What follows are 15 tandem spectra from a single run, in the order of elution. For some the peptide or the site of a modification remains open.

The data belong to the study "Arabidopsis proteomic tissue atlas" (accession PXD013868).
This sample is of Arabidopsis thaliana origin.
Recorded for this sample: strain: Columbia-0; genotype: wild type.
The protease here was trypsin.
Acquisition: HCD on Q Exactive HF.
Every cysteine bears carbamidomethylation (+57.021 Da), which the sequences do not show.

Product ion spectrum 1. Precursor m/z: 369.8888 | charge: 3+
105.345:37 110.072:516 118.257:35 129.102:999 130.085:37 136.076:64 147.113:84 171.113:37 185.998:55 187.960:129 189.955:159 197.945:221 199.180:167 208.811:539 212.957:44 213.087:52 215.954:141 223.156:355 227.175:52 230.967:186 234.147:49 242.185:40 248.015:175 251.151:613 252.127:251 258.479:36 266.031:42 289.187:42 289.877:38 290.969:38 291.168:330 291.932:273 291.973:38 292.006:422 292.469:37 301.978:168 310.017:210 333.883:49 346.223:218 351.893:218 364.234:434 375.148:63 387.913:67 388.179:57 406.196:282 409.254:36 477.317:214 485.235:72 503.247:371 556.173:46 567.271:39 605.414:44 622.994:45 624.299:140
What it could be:
#1 HLILKPN[Deamidated]GSK, probability 99%
Fragment assignments:
  110.072 Imm-H
  129.102 y1-18
  130.085 y1-17
  147.113 y1
  199.180 internal-LI-28
  213.087 internal-PN[Deamidated]
  223.156 a2
  227.175 internal-LI
  234.147 y2
  242.185 internal-LK
  251.151 b2
  252.127 y5(2+)
  291.168 y3
  346.223 b3-18
  364.234 b3
  388.179 y4-18
  406.196 y4
  409.254 b7(2+)
  477.317 b4
  485.235 y5-18
  503.247 y5
  605.414 b5

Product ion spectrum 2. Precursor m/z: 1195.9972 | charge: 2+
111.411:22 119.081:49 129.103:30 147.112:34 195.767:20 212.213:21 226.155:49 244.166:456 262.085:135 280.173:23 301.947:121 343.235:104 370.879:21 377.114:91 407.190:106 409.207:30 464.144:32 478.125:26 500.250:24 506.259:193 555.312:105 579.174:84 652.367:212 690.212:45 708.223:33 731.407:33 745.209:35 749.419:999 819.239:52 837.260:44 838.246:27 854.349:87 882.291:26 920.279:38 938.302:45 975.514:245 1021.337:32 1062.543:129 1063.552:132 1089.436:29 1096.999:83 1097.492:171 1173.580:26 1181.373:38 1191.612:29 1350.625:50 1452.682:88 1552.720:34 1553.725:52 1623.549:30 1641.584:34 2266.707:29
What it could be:
#1 TCDSDEETTCQSPEPPPDVPK at M+2, probability 98%
Fragment assignments:
  129.103 y1-18
  147.112 y1
  226.155 y2-18
  244.166 y2
  262.085 b2
  343.235 y3
  377.114 b3
  407.190 internal-PPPD
  409.207 internal-PPDV
  464.144 b4
  478.125 internal-CDSD
  506.259 internal-PPPDV
  555.312 y5
  579.174 b5
  652.367 y6
  690.212 b6-18
  708.223 b6
  731.407 y7-18
  749.419 y7
  819.239 b7-18
  837.260 b7
  920.279 b8-18
  938.302 b8
  975.514 y9
  1021.337 b9-18
  1062.543 y10
  1063.552 y10 M+1
  1173.580 y11-17
  1181.373 b10-18
  1350.625 y12
  1552.720 y14
  1553.725 y14 M+1
  1623.549 b14-17

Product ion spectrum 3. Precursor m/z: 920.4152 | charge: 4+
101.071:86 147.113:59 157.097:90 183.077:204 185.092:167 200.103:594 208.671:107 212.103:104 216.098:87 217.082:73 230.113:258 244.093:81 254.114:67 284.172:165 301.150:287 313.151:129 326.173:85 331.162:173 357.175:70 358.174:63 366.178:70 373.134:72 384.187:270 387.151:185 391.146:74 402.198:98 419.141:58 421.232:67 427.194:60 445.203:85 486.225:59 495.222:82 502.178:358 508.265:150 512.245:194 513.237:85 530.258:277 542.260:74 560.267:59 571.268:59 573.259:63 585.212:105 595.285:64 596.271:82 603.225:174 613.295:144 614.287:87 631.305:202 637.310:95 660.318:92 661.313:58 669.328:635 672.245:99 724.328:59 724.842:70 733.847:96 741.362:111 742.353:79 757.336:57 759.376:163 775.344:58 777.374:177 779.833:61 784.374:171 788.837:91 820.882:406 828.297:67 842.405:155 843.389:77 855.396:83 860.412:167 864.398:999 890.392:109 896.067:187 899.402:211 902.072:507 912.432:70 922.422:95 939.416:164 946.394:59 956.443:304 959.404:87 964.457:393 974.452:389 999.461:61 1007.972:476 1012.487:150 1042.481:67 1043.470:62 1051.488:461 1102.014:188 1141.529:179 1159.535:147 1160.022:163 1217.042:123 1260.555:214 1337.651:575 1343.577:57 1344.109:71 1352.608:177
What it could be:
#1 AQTTQTQTNPSSDDTSSSLSSSEPVELDFESHHK at M+1, probability 99%
Fragment assignments:
  101.071 Imm-Q
  147.113 y1
  157.097 internal-PS-28
  183.077 b2-17
  185.092 internal-PS
  200.103 b2
  212.103 internal-NP
  216.098 internal-TN
  217.082 internal-DT
  230.113 internal-QT
  284.172 y2
  301.150 b3
  313.151 internal-TNP
  326.173 internal-EPV
  331.162 internal-QTT
  358.174 internal-QTQ
  384.187 b4-18
  387.151 internal-PSSD
  391.146 internal-DTSS
  402.198 b4
  419.141 internal-SDDT
  421.232 y3
  445.203 internal-TQTN
  502.178 internal-PSSDD
  508.265 y4
  512.245 b5-18
  530.258 b5
  571.268 y9(2+)
  603.225 internal-PSSDDT
  613.295 b6-18
  631.305 b6
  637.310 y5
  660.318 y11-18(2+)
  669.328 y11(2+)
  724.842 y12-18(2+)
  733.847 y12(2+)
  784.374 y6
  820.882 y14(2+)
  842.405 b8-18
  843.389 b8-17
  855.396 y15-18(2+)
  860.412 b8
  864.398 y15(2+)
  899.402 y7
  902.072 y25(3+)
  912.432 y16-17(2+)
  956.443 b9-18
  964.457 y17(2+)
  974.452 b9
  999.461 y18-17(2+)
  1007.972 y18(2+)
  1012.487 y8
  1042.481 y19-18(2+)
  1051.488 y19(2+)
  1102.014 y20(2+)
  1141.529 y9
  1159.535 y21(2+)
  1217.042 y22(2+)
  1260.555 y23(2+)
  1337.651 y11
  1343.577 b13-17
  1352.608 y25(2+)

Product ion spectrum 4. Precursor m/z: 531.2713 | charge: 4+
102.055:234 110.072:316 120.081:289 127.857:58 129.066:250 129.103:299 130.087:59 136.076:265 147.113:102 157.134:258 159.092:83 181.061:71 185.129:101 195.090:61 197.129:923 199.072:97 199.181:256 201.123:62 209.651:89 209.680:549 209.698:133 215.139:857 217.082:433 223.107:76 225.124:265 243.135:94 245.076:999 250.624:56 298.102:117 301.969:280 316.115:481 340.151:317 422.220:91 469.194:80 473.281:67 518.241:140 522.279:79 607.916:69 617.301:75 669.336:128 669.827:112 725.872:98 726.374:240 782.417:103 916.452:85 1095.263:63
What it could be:
#1 EIDEALINGHIDIAVHSM[Oxidation]K at M+1, probability 85%
#2 EIDEALIN[Deamidated]GHIDIAVHSM[Oxidation]K, probability 5%
A deamidated peptide is hard to tell from a heavier isotope of the unmodified one.
Fragment assignments, taking the likeliest candidate:
  102.055 a1
  110.072 Imm-H
  129.103 y1-18
  130.087 y1-17
  147.113 y1
  215.139 a2
  225.124 b2-18
  243.135 b2
  298.102 internal-DEA-18
  316.115 internal-DEA
  340.151 b3-18
  469.194 b4-18
  518.241 y4
  617.301 y5
  669.336 y12(2+)
  725.872 y13(2+)
  726.374 y13(2+) M+1
  782.417 y14(2+)
  916.452 y8

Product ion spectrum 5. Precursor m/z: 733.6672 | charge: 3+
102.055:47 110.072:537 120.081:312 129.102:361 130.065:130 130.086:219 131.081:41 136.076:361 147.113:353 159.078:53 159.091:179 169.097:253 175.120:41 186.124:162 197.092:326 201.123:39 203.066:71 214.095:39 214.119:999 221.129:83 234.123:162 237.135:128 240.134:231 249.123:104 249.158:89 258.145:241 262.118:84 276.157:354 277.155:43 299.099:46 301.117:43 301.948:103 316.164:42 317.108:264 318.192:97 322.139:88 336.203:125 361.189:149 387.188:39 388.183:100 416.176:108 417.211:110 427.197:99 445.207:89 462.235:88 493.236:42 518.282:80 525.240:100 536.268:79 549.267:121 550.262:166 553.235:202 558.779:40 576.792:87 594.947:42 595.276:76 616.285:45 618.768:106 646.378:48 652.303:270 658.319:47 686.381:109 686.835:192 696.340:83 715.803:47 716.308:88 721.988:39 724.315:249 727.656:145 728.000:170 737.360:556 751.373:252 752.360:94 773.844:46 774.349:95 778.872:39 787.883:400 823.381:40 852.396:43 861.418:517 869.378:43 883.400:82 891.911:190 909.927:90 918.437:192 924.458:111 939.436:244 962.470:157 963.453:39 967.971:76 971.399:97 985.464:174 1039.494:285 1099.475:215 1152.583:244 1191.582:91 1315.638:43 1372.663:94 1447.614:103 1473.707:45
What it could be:
#1 DSNVHVVPNHCGWFSWEK at M+1, probability 99%
Fragment assignments:
  102.055 Imm-E
  110.072 Imm-H
  120.081 Imm-F
  129.102 y1-18
  130.086 y1-17
  147.113 y1
  159.091 Imm-W
  203.066 b2
  258.145 y2-18
  276.157 y2
  299.099 b3-18
  317.108 b3
  336.203 internal-VHV
  388.183 a4
  416.176 b4
  445.207 y3-17
  462.235 y3
  525.240 a5
  549.267 y4
  550.262 b10(2+)
  553.235 b5
  618.768 y9(2+)
  652.303 b6
  696.340 y5
  715.803 y11-17(2+)
  716.308 y11-17(2+) M+1
  724.315 y11(2+)
  727.656 precursor-17(3+)
  751.373 b7
  773.844 y12(2+)
  774.349 y12(2+) M+1
  823.381 y13(2+)
  883.400 y14-17(2+)
  891.911 y14(2+)
  939.436 y7
  962.470 b9
  1099.475 y8
  1447.614 y11

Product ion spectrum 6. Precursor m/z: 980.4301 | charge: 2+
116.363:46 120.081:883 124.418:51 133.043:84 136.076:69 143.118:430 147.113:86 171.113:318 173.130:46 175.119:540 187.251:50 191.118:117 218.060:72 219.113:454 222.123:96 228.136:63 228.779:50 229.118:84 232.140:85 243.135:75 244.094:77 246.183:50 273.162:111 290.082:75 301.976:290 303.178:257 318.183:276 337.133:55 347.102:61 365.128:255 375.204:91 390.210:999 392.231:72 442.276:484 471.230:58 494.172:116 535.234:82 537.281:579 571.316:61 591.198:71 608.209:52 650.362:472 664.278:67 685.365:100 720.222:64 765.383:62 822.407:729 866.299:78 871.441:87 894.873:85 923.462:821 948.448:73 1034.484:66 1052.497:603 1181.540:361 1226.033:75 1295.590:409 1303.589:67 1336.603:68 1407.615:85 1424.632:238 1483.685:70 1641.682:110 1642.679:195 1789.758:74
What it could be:
#1 AVFGCENEETGDLFSQR at M+1, probability 99%
Fragment assignments:
  120.081 Imm-F
  133.043 Imm-C(cam)
  143.118 a2
  171.113 b2
  175.119 y1
  218.060 internal-GC
  229.118 internal-DL
  244.094 internal-EN
  290.082 internal-CE
  303.178 y2
  318.183 b3
  347.102 internal-GCE
  365.128 internal-FGC
  375.204 b4
  390.210 y3
  494.172 internal-FGCE
  535.234 b5
  537.281 y4
  650.362 y5
  664.278 b6
  765.383 y6
  822.407 y7
  894.873 y15(2+)
  923.462 y8
  1034.484 y9-18
  1052.497 y9
  1181.540 y10
  1295.590 y11
  1407.615 y12-17
  1424.632 y12
  1641.682 y14
  1642.679 y14 M+1

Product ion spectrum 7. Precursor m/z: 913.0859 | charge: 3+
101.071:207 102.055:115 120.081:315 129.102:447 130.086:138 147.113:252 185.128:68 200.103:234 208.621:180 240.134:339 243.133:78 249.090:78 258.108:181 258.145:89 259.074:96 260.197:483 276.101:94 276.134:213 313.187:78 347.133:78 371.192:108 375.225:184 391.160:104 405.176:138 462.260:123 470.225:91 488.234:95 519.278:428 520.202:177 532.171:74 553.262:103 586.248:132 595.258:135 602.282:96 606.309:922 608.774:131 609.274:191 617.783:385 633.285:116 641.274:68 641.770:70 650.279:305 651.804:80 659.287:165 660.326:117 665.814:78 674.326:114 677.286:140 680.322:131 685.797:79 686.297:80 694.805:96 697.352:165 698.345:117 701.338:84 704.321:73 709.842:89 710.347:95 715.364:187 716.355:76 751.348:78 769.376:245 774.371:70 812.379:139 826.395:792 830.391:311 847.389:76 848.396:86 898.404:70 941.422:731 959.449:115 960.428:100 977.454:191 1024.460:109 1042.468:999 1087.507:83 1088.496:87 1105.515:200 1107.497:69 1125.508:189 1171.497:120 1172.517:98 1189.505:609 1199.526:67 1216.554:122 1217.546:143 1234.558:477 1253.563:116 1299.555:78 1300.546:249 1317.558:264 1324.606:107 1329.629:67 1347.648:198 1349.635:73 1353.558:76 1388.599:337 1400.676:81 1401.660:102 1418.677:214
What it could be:
#1 EKTENLDFQELAQM[Oxidation]TDGYSGSDLK at M+2, probability 99%
Fragment assignments:
  101.071 Imm-Q
  102.055 a1
  120.081 Imm-F
  129.102 y1-18
  130.086 y1-17
  147.113 y1
  185.128 internal-LA
  200.103 internal-AQ
  240.134 b2-18
  243.133 internal-EL
  249.090 internal-M[Oxidation]T
  258.108 internal-QE
  258.145 b2
  260.197 y2
  276.101 internal-QM[Oxidation]
  276.134 internal-FQ
  313.187 internal-LAQ
  371.192 internal-QEL
  375.225 y3
  391.160 internal-DFQ
  405.176 internal-FQE
  462.260 y4
  470.225 b4-18
  488.234 b4
  519.278 y5
  520.202 internal-DFQE
  553.262 b9(2+)
  586.248 y11-18(2+)
  595.258 y11(2+)
  602.282 b5
  606.309 y6
  608.774 b10-18(2+)
  609.274 b10-17(2+)
  617.783 b10(2+)
  650.279 y12-18(2+)
  659.287 y12(2+)
  665.814 b11-17(2+)
  674.326 b11(2+)
  685.797 y13-18(2+)
  686.297 y13-17(2+)
  694.805 y13(2+)
  697.352 b6-18
  698.345 b6-17
  701.338 b12-17(2+)
  709.842 b12(2+)
  710.347 b12(2+) M+1
  715.364 b6
  751.348 y14(2+)
  769.376 y7
  812.379 b7-18
  826.395 y8
  830.391 b7
  847.389 b14(2+)
  941.422 y9
  959.449 b8-18
  960.428 b8-17
  977.454 b8
  1024.460 y10-18
  1042.468 y10
  1087.507 b9-18
  1088.496 b9-17
  1105.515 b9
  1125.508 y11-64
  1171.497 y11-18
  1189.505 y11
  1216.554 b10-18
  1217.546 b10-17
  1234.558 b10
  1253.563 y12-64
  1299.555 y12-18
  1300.546 y12-17
  1317.558 y12
  1324.606 y13-64
  1329.629 b11-18
  1347.648 b11
  1388.599 y13
  1400.676 b12-18
  1401.660 b12-17
  1418.677 b12

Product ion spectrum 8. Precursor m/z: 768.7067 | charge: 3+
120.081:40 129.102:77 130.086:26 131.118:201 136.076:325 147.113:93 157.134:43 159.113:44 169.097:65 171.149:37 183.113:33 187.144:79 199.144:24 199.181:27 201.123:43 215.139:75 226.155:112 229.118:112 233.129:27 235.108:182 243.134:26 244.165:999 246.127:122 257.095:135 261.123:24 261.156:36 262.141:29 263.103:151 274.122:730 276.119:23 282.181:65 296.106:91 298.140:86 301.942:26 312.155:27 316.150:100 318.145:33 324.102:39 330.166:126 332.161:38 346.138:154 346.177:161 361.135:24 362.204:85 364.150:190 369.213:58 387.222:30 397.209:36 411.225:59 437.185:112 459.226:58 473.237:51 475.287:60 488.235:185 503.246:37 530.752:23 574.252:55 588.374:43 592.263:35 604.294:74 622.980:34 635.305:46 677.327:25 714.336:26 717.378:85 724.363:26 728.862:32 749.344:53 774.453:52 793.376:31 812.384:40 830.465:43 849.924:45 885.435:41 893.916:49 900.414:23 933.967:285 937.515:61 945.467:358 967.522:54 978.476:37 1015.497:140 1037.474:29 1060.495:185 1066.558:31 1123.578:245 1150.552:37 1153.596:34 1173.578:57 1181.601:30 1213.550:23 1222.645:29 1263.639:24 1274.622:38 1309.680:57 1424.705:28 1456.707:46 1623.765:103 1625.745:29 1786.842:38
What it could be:
#1 ICYPALESSEWHIITGSDPK at M+1, probability 99%
Fragment assignments:
  129.102 y1-18
  130.086 y1-17
  136.076 Imm-Y
  147.113 y1
  226.155 y2-18
  244.165 y2
  246.127 a2
  274.122 b2
  282.181 internal-PAL
  312.155 internal-LES-18
  330.166 internal-LES
  332.161 internal-YPA
  361.135 internal-TGSD
  411.225 internal-PALE
  437.185 b3
  503.246 y5
  604.294 y6
  622.980 y17(3+)
  717.378 y7
  728.862 y13(2+)
  793.376 y14(2+)
  830.465 y8
  849.924 y15(2+)
  885.435 y16(2+)
  933.967 y17(2+)
  967.522 y9
  1015.497 y18(2+)
  1153.596 y10
  1456.707 y13

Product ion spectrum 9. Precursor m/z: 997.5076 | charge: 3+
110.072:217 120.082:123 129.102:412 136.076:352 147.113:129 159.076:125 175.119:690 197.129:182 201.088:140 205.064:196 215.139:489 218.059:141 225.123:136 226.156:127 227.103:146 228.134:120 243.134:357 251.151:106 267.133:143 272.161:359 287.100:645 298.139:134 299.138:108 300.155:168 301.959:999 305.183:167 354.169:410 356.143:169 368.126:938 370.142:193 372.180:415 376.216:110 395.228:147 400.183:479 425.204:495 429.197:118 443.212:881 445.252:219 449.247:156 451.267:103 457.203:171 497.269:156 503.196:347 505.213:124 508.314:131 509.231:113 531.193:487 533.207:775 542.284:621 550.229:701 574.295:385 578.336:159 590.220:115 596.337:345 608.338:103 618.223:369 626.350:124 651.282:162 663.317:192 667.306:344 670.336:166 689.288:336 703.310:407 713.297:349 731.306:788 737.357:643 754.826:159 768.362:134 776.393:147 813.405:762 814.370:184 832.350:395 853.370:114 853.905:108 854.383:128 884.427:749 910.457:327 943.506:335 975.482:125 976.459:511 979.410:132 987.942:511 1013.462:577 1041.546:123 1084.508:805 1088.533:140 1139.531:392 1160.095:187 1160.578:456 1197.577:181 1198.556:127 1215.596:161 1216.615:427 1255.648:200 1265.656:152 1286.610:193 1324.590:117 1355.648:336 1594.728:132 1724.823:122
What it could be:
#1 EIEAVQPVGDKVPAEAGTLAEFYEAQAR at M+2, probability 99%
Fragment assignments:
  120.082 Imm-F
  136.076 Imm-Y
  175.119 y1
  215.139 a2
  225.123 b2-18
  243.134 b2
  272.161 internal-GTL
  298.139 internal-PAE
  300.155 internal-EAV
  354.169 b3-18
  372.180 b3
  400.183 internal-EAQA
  425.204 b4-18
  443.212 b4
  445.252 y4
  497.269 internal-PVGDK
  542.284 b5
  574.295 y5
  596.337 internal-PVGDKV
  670.336 b6
  737.357 y6
  853.905 y16-17(2+)
  884.427 y7
  1013.462 y8
  1084.508 y9
  1160.095 y22(2+)
  1197.577 y10
  1215.596 y23-17(2+)
  1265.656 b12
  1355.648 y12

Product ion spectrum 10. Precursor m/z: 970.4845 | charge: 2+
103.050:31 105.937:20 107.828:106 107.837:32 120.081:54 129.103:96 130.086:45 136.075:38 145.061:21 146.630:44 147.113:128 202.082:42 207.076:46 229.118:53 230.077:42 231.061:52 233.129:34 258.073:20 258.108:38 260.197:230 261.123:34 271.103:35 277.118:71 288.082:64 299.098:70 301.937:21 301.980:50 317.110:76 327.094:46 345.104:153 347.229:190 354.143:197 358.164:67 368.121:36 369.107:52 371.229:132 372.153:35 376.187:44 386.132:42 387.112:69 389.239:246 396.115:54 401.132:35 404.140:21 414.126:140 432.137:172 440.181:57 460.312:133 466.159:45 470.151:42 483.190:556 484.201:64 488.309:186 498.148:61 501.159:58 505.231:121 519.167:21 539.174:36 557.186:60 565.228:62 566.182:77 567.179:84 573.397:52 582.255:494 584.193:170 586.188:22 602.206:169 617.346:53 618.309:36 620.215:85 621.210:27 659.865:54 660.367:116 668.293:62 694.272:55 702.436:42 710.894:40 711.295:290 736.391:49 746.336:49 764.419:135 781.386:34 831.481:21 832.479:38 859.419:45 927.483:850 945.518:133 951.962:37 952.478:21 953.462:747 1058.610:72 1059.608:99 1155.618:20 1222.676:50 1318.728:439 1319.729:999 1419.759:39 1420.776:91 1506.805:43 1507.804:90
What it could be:
#1 DDGGSSTPYLNEEILSLK at M+2, probability 90%
Fragment assignments:
  129.103 y1-18
  130.086 y1-17
  136.075 Imm-Y
  147.113 y1
  202.082 internal-GGS
  230.077 internal-DGG
  231.061 b2
  260.197 y2
  288.082 b3
  317.110 a4
  327.094 b4-18
  345.104 b4
  347.229 y3
  404.140 a5
  414.126 b5-18
  432.137 b5
  460.312 y4
  501.159 b6-18
  519.167 b6
  573.397 y5
  602.206 b7-18
  620.215 b7
  659.865 y11(2+)
  660.367 y11(2+) M+1
  702.436 y6
  746.336 internal-PYLNEE
  831.481 y7
  832.479 y7 M+1
  945.518 y8
  1058.610 y9
  1059.608 y9 M+1
  1318.728 y11
  1319.729 y11 M+1
  1506.805 y13
  1507.804 y13 M+1

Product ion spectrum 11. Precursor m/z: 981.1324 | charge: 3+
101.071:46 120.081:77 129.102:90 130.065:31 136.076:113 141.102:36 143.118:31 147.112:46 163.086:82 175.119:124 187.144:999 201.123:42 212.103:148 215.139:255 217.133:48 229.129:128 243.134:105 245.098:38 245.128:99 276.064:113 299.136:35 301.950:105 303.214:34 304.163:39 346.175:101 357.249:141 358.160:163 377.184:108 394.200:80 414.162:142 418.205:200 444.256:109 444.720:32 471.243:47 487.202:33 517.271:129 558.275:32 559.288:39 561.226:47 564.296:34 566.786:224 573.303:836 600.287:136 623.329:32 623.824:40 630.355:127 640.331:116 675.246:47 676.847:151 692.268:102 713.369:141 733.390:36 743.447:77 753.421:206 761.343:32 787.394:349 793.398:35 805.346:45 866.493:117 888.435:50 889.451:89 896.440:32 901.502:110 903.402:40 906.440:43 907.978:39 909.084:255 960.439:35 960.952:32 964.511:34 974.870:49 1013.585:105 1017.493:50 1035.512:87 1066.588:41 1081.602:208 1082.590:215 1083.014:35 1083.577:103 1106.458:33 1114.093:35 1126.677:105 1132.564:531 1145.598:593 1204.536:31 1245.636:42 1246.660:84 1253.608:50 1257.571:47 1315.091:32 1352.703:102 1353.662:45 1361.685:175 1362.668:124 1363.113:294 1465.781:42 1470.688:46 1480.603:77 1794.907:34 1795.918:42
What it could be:
#1 TIPNSDFMLEN[Deamidated]GVCDLPFTPEEEKR at M+2, probability 75%
#2 TIPNSDFMLENGVCDLPFTPEEEKR at M+3, probability 10%
A deamidated peptide is hard to tell from a heavier isotope of the unmodified one.
Fragment assignments, taking the likeliest candidate:
  120.081 Imm-F
  175.119 y1
  187.144 a2
  215.139 b2
  299.136 internal-PNS
  303.214 y2
  346.175 internal-PFT
  358.160 internal-LEN[Deamidated]
  394.200 y6(2+)
  414.162 internal-PNSD
  444.720 y7(2+)
  558.275 y9-17(2+)
  566.786 y9(2+)
  623.329 y10(2+)
  692.268 internal-PNSDFM
  787.394 y6
  888.435 y7
  960.952 y16(2+)
  1017.493 y17(2+)
  1035.512 y8
  1083.014 y18(2+)
  1132.564 y9
  1245.636 y10
  1257.571 y21(2+)
  1363.113 y23(2+)

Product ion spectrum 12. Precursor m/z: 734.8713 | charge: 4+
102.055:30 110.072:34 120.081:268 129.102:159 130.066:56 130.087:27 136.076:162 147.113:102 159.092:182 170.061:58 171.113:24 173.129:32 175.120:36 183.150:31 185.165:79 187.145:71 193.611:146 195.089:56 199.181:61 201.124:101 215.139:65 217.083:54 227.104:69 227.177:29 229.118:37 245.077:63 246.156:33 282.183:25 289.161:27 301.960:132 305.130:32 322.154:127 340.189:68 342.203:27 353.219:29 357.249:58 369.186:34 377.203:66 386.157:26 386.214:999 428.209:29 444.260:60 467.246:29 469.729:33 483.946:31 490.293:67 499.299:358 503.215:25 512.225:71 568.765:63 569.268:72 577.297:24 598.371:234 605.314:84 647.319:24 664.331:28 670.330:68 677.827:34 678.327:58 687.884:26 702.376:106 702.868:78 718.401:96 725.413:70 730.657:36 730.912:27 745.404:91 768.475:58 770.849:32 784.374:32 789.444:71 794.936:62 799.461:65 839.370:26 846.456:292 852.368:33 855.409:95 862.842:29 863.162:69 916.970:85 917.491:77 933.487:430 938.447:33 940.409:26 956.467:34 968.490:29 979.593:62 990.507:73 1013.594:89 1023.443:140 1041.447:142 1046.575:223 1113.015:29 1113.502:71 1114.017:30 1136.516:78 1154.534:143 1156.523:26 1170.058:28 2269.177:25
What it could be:
#1 GHNFTLNATFDEVDLSKYDGLVIPGGR at M+1, probability 99%
Fragment assignments:
  102.055 Imm-E
  110.072 Imm-H
  120.081 Imm-F
  136.076 Imm-Y
  175.120 y1
  193.611 y4(2+)
  195.089 b2
  289.161 y3
  369.186 y4-17
  386.214 y4
  428.209 b8(2+)
  469.729 b9-18(2+)
  499.299 y5
  598.371 y6
  670.330 b6
  687.884 y13(2+)
  745.404 y14(2+)
  768.475 y8
  784.374 b7
  794.936 y15(2+)
  855.409 b8
  916.970 y17(2+)
  938.447 b9-18
  956.467 b9
  990.507 y18(2+)
  1046.575 y10
  1113.015 b20(2+)

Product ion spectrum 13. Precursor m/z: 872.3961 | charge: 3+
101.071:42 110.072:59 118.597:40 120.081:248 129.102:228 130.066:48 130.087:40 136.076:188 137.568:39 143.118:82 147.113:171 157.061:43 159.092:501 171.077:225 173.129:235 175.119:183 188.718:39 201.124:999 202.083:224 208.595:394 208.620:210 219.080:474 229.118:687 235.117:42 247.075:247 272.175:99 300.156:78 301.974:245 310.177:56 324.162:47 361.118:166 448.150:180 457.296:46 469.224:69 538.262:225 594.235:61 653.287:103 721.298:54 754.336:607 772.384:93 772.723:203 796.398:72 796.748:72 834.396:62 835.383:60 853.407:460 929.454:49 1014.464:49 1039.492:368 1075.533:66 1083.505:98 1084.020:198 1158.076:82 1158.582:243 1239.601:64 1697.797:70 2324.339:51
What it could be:
#1 DMNSPAYHPTM[Oxidation]ISLWVTDSFER at M+2, probability 98%
Fragment assignments:
  110.072 Imm-H
  120.081 Imm-F
  136.076 Imm-Y
  159.092 Imm-W
  173.129 internal-IS-28
  175.119 y1
  201.124 internal-IS
  202.083 internal-NS
  219.080 a2
  235.117 internal-HP
  247.075 b2
  361.118 b3
  448.150 b4
  538.262 y4
  653.287 y5
  754.336 y6
  853.407 y7
  1039.492 y8
  1239.601 y10

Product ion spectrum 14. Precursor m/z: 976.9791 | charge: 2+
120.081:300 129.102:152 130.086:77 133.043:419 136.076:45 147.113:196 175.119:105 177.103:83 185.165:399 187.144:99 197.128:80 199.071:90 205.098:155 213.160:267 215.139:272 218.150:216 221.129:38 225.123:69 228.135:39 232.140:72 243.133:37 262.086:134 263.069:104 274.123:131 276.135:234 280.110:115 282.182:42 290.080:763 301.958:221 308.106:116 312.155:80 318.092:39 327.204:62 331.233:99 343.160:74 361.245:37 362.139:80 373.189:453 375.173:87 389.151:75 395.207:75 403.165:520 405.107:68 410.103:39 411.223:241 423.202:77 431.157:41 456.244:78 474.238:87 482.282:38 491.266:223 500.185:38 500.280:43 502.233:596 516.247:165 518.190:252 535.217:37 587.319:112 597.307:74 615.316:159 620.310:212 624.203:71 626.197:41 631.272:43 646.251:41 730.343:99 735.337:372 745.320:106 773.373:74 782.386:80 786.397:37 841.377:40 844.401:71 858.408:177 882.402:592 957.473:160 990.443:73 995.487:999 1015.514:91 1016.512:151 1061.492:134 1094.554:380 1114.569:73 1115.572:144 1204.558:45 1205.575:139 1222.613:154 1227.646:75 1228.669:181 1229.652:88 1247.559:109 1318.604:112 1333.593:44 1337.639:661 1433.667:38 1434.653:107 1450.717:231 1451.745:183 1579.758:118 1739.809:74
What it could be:
#1 VLCEIDQVLFDECLAK at M+1, probability 99%
Fragment assignments:
  120.081 Imm-F
  129.102 y1-18
  130.086 y1-17
  133.043 Imm-C(cam)
  147.113 y1
  185.165 a2
  213.160 b2
  215.139 internal-EI-28
  218.150 y2
  225.123 internal-EI-18
  228.135 internal-QV
  243.133 internal-EI
  262.086 internal-CE-28
  274.123 internal-LC
  290.080 internal-CE
  331.233 y3
  343.160 internal-DQV
  373.189 b3
  403.165 internal-LCE
  405.107 internal-DEC
  456.244 internal-IDQV
  474.238 y4-17
  491.266 y4
  502.233 b4
  516.247 internal-LCEI
  518.190 internal-CEID
  587.319 a5
  597.307 b5-18
  615.316 b5
  620.310 y5
  730.343 b6
  735.337 y6
  841.377 b7-17
  858.408 b7
  882.402 y7
  957.473 b8
  995.487 y8
  1094.554 y9
  1205.575 y10-17
  1222.613 y10
  1337.639 y11
  1450.717 y12
  1579.758 y13
  1739.809 y14

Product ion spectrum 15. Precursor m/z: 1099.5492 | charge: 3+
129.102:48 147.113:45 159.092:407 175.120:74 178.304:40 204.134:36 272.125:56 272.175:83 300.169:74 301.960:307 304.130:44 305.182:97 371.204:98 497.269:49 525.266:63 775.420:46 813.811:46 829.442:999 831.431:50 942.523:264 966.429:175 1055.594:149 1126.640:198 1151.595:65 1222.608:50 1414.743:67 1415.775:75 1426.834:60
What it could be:
#1 TAMTGYAGNVSAEDGADTGVWLALLPDQAITGK at M+3, probability 90%
Fragment assignments:
  129.102 y1-18
  147.113 y1
  159.092 Imm-W
  204.134 y2
  272.175 internal-WL-28
  300.169 internal-WL
  304.130 b3
  305.182 y3
  371.204 internal-WLA
  525.266 internal-PDQAI
  829.442 y8
  942.523 y9
  966.429 b10
  1055.594 y10
  1126.640 y11